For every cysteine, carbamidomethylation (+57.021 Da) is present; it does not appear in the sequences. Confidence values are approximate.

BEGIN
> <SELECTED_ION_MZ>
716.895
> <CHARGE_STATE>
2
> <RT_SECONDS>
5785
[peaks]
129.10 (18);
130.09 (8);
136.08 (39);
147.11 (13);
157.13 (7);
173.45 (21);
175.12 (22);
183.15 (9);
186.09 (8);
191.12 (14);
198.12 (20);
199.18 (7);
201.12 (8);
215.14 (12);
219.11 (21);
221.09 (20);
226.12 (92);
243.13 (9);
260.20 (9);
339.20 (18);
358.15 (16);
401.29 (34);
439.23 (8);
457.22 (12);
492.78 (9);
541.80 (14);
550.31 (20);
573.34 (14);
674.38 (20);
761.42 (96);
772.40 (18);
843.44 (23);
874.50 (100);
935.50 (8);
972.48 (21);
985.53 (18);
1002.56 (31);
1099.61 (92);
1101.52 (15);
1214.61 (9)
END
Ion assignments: 874.50 (y(8)), 761.42 (y(7)), 226.12 (int. PQ), 1099.61 (y(10)), 136.08 (Imm-Y), 401.29 (y(3)), 1002.56 (y(9)), 175.12 (y(1)), 674.38 (y(6)), 221.09 (b(2)), 198.12 (int. PQ-CO), 550.31 (y(10)++), 339.20 (int. IPQ), 985.53 (y(9)-NH3), 541.80 (y(10)-NH3++), 573.34 (y(5)), 492.78 (y(9)-H2O++), 201.12 (int. IS)
Candidate peptides:
1) YGIPQISTGDILR [99%]
Backbone bonds with an ion: 9 of 12
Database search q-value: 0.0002
Source protein: Adenylate kinase (adk, Q8RE31)
Location: 27-39
Species: Fusobacterium nucleatum

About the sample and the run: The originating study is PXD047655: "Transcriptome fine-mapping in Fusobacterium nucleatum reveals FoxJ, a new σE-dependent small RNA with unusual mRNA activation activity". The sample was prepared from Fusobacterium nucleatum subsp. nucleatum ATCC 23726. For digestion, trypsin was used. Precursors were fragmented using HCD; instrument: Orbitrap Fusion.